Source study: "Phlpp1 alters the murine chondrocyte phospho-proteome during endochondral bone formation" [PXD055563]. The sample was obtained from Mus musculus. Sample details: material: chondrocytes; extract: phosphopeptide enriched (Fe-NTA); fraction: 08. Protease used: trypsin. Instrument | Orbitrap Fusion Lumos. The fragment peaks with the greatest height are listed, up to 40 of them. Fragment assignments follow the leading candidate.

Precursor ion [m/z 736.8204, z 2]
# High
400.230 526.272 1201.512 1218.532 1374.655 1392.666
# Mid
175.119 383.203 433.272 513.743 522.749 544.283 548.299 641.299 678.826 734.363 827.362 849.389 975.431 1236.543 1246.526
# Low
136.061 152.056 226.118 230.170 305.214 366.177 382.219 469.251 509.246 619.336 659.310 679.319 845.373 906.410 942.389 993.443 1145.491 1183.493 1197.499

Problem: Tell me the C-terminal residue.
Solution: R, arginine.

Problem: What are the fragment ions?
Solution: 175.119 is y1 | 226.118 is internal PQ | 305.214 is whole tag | 382.219 is y3-H2O | 383.203 is y3-NH3 | 400.230 is y3 | 433.272 is b1 | 469.251 is y4-H3PO4 | 526.272 is y5-H3PO4 | 548.299 is b2 | 619.336 is b3 | 641.299 is y6-H3PO4 | 734.363 is b4 | 827.362 is y8-H3PO4 | 849.389 is b5 | 906.410 is b6 | 942.389 is y9-H3PO4 | 975.431 is b7-H3PO4

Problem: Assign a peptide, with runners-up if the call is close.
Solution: [TMTpro]-QDADDGS[Phospho]PQR
Conf.: very high

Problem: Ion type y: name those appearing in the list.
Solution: y1 and y3.

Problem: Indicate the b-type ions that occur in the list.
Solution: b1, b2, b3, b4, b5 and b6.

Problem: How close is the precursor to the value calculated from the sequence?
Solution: m/z calculated: 736.8205. Resulting error: -0.2 ppm.

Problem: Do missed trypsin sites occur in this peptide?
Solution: No.